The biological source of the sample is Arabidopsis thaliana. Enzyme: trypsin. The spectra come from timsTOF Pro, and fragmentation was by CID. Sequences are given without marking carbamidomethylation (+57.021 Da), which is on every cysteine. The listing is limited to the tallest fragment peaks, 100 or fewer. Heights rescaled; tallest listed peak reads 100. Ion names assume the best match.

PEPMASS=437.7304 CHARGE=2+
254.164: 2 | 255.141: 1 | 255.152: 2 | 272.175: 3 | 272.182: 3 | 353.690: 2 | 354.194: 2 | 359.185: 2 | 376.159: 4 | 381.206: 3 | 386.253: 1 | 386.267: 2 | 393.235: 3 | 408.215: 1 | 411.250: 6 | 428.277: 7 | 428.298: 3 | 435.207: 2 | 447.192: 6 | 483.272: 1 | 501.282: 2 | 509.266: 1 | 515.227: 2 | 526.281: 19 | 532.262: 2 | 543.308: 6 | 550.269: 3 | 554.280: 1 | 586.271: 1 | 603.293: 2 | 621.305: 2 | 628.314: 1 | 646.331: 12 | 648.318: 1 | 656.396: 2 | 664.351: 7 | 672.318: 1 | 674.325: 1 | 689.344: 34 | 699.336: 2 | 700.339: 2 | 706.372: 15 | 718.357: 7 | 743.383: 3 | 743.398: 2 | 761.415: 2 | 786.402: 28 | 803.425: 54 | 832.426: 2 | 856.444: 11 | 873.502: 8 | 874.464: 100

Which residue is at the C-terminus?
R = arginine.

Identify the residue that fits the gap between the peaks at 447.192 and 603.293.
Observed difference: 156.101. Matching residue: arginine (R). Residue mass: 156.101.

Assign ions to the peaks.
ion	m/z
y2	272.175
y3	428.277
y4	543.308
y5	706.372
y5^2	353.690
y6	803.425
b4	447.192
b5	603.293
y2-H2O	254.164
y2-NH3	255.152
y3-NH3	411.250
y4-NH3	526.281
y5-NH3	689.344
y6-NH3	786.402
b5-NH3	586.271
prec	874.464
internal-YDR	435.207

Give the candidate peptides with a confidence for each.
APYDRPR [near certain, 99%]

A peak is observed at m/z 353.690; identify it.
m/z: 353.690 | Ion: y5^2 | Description: the last 5 residues (YDRPR), charge 2+